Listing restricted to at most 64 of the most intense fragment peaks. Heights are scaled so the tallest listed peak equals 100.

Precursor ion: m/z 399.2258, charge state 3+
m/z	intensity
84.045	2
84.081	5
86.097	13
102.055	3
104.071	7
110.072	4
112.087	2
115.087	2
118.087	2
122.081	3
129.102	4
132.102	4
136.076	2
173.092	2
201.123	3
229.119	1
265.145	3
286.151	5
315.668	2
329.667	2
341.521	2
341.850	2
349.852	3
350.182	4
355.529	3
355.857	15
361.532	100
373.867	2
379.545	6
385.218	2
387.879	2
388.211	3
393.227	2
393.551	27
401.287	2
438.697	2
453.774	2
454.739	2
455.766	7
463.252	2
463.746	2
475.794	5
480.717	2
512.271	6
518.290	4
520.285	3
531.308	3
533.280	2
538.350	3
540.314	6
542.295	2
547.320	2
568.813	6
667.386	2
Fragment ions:
y1 +L	132.102
y3 +LR	401.287
y4 +H	538.350
y5 +E	667.386
y7++ +SR	455.766
y8++ +E	520.285
b2 +RE	286.151
b4++ +SR	265.145
b5++ +E	329.667
b7++ +HL	454.739
p-H2O+++	393.227
p-NH3+++	393.551
immonium E-H2O	84.045
immonium L/I	86.097
immonium E	102.055
immonium H	110.072
immonium R-NH3	112.087
Peptide: RESREHLRL, high
Mods: none | Formula: C49H86N20O15 | Bonds covered: 7 of 8 | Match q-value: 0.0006 | Protein's organism: Homo sapiens | Measured neutral mass: 1194.656 Da | Order not shown by the fragments: S3-R4

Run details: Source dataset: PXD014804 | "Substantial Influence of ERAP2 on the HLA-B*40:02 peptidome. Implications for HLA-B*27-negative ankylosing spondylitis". Sample: Homo sapiens. Conditions of this sample: strain: HMy2.C1R transfected with HLA-B*40:02; material: B lymphoblastoid cells; extract: HLA class I-bound peptides (W6/32 immunoaffinity, acid elution). Digestion protocol: none (no protease). The spectra come from Q Exactive, and fragmentation was by HCD.